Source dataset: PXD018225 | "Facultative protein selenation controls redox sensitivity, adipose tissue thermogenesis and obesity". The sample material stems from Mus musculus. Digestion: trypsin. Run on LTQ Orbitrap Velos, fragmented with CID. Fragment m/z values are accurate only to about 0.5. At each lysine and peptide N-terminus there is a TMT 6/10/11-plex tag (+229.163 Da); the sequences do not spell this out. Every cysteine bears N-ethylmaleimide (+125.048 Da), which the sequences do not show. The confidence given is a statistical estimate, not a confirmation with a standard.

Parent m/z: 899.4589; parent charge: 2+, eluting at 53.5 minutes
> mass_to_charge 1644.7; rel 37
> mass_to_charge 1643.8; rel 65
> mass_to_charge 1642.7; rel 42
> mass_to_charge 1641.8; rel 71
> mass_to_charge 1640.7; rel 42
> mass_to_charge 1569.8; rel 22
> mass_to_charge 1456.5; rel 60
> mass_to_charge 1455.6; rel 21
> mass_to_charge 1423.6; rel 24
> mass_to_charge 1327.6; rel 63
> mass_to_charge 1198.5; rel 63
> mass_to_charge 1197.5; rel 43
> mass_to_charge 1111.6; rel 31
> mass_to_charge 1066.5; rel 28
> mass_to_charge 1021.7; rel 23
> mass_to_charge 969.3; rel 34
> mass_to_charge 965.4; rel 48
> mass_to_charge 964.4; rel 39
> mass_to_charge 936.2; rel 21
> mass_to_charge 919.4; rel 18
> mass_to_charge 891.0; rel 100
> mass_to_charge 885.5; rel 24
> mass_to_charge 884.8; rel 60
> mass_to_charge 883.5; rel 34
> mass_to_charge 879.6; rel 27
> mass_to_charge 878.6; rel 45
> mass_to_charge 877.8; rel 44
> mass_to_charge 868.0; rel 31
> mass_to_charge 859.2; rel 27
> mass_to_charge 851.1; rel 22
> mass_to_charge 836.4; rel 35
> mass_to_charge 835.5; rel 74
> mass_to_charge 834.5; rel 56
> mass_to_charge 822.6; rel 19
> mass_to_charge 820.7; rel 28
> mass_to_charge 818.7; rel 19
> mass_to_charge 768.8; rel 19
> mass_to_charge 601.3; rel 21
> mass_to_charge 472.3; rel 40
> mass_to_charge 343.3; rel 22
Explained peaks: b5 at 835.5 | y4 at 834.5 | y7 at 1197.5 | b2 at 472.3 | b6 at 964.4 | b5 13C at 836.4 | b1 at 343.3 | b3 at 601.3 | y9 at 1455.6
Proposed peptide: IEESFETCEK (very strong)
Formula: C73[13C]8H126N14[15N]2O27S; Intensity explained: 23%; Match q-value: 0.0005; Taxon: Mus musculus; Residues the ladder does not order: S4-F5, T7-K10